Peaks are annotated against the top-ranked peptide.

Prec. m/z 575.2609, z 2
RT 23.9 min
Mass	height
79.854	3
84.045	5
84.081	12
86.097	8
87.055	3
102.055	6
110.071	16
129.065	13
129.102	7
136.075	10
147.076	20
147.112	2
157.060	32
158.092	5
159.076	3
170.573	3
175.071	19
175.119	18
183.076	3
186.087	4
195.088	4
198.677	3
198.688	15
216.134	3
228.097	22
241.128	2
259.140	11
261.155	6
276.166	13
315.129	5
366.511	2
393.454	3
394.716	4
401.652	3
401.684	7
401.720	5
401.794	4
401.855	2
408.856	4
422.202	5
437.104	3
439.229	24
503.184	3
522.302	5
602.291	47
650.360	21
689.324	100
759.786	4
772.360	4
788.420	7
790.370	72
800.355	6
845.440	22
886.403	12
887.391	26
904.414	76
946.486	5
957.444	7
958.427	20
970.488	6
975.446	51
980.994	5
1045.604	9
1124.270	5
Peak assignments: y1 (175.119), y2 (276.166), y3 (439.229), y4 (602.291), y5 (689.324), y6 (790.370), y7 (904.414), y8 (975.446), b2 (175.071), y1-NH3 (158.092), y2-NH3 (259.140), y3-NH3 (422.202), y6-H2O (772.360), y7-H2O (886.403), y7-NH3 (887.391), y8-H2O (957.444), y8-NH3 (958.427), b2-H2O (157.060), b3-H2O (228.097), a2 (147.076), SA internal (159.076), AN internal (186.087), imm. N (87.055), imm. Y (136.075)
Possible identities:
#1 SSANTSYYTR: very strong, 99%
Modified residues: none
Precursor error: -2.2 ppm
Cleavages seen: 8 of 9
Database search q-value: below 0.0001
Observed mass: 1148.507 Da

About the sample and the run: Species sampled: Schistosoma mansoni. Digested with trypsin. Mass spectrometer used: Q Exactive HF.